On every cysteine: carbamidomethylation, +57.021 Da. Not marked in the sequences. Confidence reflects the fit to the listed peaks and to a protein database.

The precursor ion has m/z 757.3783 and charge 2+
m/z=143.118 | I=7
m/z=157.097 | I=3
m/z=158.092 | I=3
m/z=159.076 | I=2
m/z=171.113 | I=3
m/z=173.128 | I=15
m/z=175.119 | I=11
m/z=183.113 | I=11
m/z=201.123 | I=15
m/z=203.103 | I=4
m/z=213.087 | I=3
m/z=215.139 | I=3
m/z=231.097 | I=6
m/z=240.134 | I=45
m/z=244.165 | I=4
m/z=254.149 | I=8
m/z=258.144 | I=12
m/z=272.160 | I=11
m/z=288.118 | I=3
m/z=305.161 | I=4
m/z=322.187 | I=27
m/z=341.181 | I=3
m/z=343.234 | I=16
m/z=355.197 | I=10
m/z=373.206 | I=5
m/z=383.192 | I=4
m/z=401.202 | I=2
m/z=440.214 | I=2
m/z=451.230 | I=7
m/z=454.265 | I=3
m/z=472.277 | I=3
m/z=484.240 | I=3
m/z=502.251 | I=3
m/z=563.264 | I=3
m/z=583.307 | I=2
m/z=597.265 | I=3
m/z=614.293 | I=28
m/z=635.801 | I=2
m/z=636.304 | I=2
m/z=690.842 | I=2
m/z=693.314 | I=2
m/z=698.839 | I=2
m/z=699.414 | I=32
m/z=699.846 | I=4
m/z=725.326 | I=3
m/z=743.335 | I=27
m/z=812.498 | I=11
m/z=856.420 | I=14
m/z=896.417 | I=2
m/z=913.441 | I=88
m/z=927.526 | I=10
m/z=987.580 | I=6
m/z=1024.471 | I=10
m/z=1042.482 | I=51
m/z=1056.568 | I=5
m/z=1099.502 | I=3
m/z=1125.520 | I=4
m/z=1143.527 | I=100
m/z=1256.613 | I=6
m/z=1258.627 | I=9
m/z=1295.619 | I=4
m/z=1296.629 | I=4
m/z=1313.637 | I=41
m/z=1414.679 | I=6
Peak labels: y1+ +R at 175.119, y2+ +F at 322.187, y3+ +E at 451.230, y4+ +Y at 614.293, y5+ +E at 743.335, y6+ +L at 856.420, y7+ +G at 913.441, y8+ +E at 1042.482, y9+ +T at 1143.527, y10+ +L at 1256.613, y11+ +G at 1313.637, y12+ +T at 1414.679, b2+ +VT at 201.123, b3+ +G at 258.144, b5+ +LT at 472.277, y1-NH3+ at 158.092, y2-NH3+ at 305.161, y4-NH3+ at 597.265, y5-H2O+ at 725.326, y7-NH3+ at 896.417, y8-H2O+ at 1024.471, y9-H2O+ at 1125.520, y9-H2O++ at 563.264, y11-H2O+ at 1295.619, y12-H2O++ at 698.839, b2-H2O+ at 183.113, b3-H2O+ at 240.134, b5-H2O+ at 454.265, b6-H2O+ at 583.307, a2+ at 173.128, internal-GL-CO at 143.118, internal-TG at 159.076, internal-GL at 171.113, internal-TE-CO at 203.103, internal-TE-H2O at 213.087, internal-LT at 215.139, internal-TE at 231.097, internal-TGL-H2O at 254.149, internal-TGL at 272.160, internal-TEG at 288.118, internal-TGLT at 373.206, internal-GLTE at 401.202, y11-H2O+ M+1 at 1296.629
Suggested sequence: VTGLTEGLEYEFR 99%
Mods: none
Molecular formula: C68H104N16O23
Calculated monoisotopic mass: 1512.7460 Da
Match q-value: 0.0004
Source protein: Titin (Ttn, A2ASS6)
Residues: 22026-22038
Species: Mus musculus
Order not fixed by the main ion series: none

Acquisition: Source species: Mus musculus. Experimental condition: material: soleus muscle fiber sarcoplasm, laser-microdissected; extract: tryptic digest. For digestion, trypsin was used. Acquired on Q Exactive.